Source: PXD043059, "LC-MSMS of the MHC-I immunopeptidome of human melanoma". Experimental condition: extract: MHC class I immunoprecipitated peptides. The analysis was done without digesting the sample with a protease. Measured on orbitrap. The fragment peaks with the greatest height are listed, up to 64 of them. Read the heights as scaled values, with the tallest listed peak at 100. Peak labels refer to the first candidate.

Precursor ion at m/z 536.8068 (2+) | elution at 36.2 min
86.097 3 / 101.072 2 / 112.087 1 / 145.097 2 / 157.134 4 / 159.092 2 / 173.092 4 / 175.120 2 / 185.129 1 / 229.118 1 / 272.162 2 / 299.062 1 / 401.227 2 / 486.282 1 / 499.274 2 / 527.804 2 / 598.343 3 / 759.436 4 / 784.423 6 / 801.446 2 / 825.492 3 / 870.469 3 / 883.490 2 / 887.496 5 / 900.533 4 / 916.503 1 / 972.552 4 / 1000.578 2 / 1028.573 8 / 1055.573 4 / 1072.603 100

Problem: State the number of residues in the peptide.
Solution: 9 amino acid residues.

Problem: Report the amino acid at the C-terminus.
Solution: Arginine [R].

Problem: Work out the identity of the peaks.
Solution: y_1+ +R at 175.120; y_6+ at 801.446; y_6++ at 401.227; y_7+ +V at 900.533; y_8++ +A at 486.282; b_2+ +TA at 173.092; b_3+ +V at 272.162; y_4-NH3+ at 499.274; y_5-NH3+ at 598.343; y_6-NH3+ at 784.423; y_7-NH3+ at 883.490; a_2+ at 145.097; precursor-H2O++ at 527.804; precursor+ at 1072.603; immonium R-NH3 at 112.087; immonium W at 159.092

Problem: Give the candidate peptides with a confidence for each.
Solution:
1. TAVWVARNR | secure
Likely interfering peptide: ALQKRLDEV/2 at m/z 536.31, with b_2+ at 185.129; y_6+ at 759.436; b_7+ at 825.492; y_7+ at 887.496; y_8+ at 1000.578